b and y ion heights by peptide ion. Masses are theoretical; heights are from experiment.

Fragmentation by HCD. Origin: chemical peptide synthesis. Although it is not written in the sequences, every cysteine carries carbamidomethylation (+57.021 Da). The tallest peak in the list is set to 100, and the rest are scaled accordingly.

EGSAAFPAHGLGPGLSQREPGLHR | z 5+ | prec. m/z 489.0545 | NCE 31
175.119;26 y1
187.071;7 b2
274.103;3 b3
290.172;10 y5++
312.178;6 y2
360.528;5 y9+++
432.744;3 y7++
449.581;34 y12+++
468.588;9 y13+++
482.283;4 y4
496.773;16 y8++
540.289;94 y9++
570.976;61 y16+++
579.336;17 y5
594.655;11 y17+++
596.831;22 y10++
625.342;72 y11++
627.006;100 y18+++
673.868;24 y12++
676.029;21 y19+++
699.708;6 y20+++
702.379;44 y13++
708.379;3 y6
723.387;4 y21+++
758.921;13 y14++
787.432;52 y15++
855.961;16 y16++
891.480;5 y17++
940.006;3 y18++

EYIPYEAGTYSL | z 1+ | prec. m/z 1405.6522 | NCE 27
293.113;7 b2
382.197;2 y3
406.197;4 b3
483.245;2 y4
503.250;3 b4
611.304;8 y6
666.313;2 b5
740.346;5 y7
795.356;8 b6
866.393;12 b7
923.415;6 b8
1000.462;100 y9
1024.462;8 b9
1113.546;9 y10
1187.526;6 b10
1274.558;3 b11

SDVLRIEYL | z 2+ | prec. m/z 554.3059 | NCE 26
132.102;29 y1
203.066;20 b2
286.164;1 b5++
295.165;52 y2
302.135;16 b3
342.706;1 b6++
407.227;8 b7++
415.219;2 b4
424.208;1 y3
453.276;5 y7++
488.759;10 b8++
537.292;1 y4
571.320;14 b5
684.404;13 b6
693.393;22 y5
806.477;45 y6
813.446;100 b7
905.545;31 y7
976.510;58 b8
1020.572;3 y8

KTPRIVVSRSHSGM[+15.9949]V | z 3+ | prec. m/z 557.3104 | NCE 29
118.086;15 y1
230.150;11 b2
265.122;21 y2
322.143;15 y3
348.232;10 b6++
409.175;12 y4
519.333;9 b9++
562.849;7 b10++
631.378;95 b11++
674.894;33 b12++
703.405;71 b13++
720.891;100 y13++
771.414;66 y14++
776.922;66 b14++
975.468;7 y9

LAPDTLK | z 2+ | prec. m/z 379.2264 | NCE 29
147.113;15 y1
185.128;32 b2
260.197;11 y2
287.166;70 y5++
322.684;1 y6++
361.245;28 y3
476.271;25 y4
498.256;2 b5
573.324;100 y5
644.361;19 y6

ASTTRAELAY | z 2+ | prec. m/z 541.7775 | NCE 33
159.076;6 b2
182.081;100 y1
253.118;29 y2
359.180;3 b7++
366.202;2 y3
415.722;2 b8++
517.273;7 b5
588.310;4 b6
717.353;71 b7
722.383;2 y6
823.431;8 y7
830.437;71 b8
901.474;66 b9
924.479;15 y8
1011.511;4 y9